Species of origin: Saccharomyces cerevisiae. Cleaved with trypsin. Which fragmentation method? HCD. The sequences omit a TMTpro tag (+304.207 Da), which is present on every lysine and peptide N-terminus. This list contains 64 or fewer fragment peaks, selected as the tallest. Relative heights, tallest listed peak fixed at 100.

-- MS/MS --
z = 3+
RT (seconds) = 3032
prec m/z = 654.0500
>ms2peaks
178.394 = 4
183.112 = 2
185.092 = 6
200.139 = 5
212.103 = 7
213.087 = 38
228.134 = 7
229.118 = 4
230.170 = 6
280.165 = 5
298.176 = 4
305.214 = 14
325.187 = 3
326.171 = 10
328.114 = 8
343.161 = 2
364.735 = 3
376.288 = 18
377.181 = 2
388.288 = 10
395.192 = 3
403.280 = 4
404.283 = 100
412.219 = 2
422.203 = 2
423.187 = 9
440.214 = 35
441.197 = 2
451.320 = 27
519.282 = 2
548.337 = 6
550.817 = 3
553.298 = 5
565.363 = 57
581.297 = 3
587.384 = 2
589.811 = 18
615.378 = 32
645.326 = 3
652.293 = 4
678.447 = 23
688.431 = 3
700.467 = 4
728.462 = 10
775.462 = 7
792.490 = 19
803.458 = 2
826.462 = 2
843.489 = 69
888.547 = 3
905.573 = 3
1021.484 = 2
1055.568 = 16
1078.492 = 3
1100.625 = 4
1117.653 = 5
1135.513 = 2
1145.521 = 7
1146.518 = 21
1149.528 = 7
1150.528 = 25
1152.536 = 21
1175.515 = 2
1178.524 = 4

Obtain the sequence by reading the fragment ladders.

The precursor's neutral mass is 1959.128 Da, given m/z 654.0500 and charge 3+.

y ladder (C-terminus first), start = water + proton (19.018):
y1 451.320: +432.302 = K(+304.21)
y2 565.363: +114.043 = N
y3 678.447: +113.084 = L/I
y4 792.490: +114.043 = N
y5 905.573: +113.083 = L/I
y7 1117.653: +212.080 = perhaps D + P (order unknown)
MH+ minus the last y ion: 842.48 = a gap (residues unknown)

b ions, from the N-terminus, starting at a proton (1.007):
b1 404.283: +403.276 = V with the terminal +304.21
b3 615.378: +211.095 = perhaps N + P (order unknown)
b4 728.462: +113.084 = L/I
b5 843.489: +115.027 = D
b7 1055.568: +212.079 = perhaps D + P (order unknown)

These singly charged ions give only part of the sequence: V{211.095}LD{212.079}LNLNK. L is written for L/I.

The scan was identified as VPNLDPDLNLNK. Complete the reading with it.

Gap 211.095 -> PN (211.096)
Gap 212.079 -> PD (212.080)
Total: 1959.129 Da calculated, 1959.128 Da from the precursor.

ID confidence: 0.99
What each peak is: 404.283 is b(1); 843.489 is b(5); 565.363 is y(2); 213.087 is internal DP; 440.214 is internal PNLD; 615.378 is b(3); 451.320 is y(1); 678.447 is y(3); 792.490 is y(4); 376.288 is a(1); 1055.568 is b(7); 305.214 is tag ion; 728.462 is b(4); 326.171 is internal LDP; 328.114 is internal DPD; 228.134 is internal NL; 212.103 is internal PN; 775.462 is y(4)-NH3; 185.092 is internal DP-CO; 548.337 is y(2)-NH3; 200.139 is internal NL-CO; 553.298 is internal PDLNL; 1117.653 is y(7); 229.118 is internal LD; 1100.625 is y(7)-NH3; 652.293 is internal PNLDPD; 700.467 is a(4); 888.547 is y(5)-NH3; 905.573 is y(5); 325.187 is internal PNL; 550.817 is y(7)-NH3^2+; 343.161 is internal NLD; 826.462 is b(5)-NH3; 441.197 is internal LDPD; 587.384 is a(3)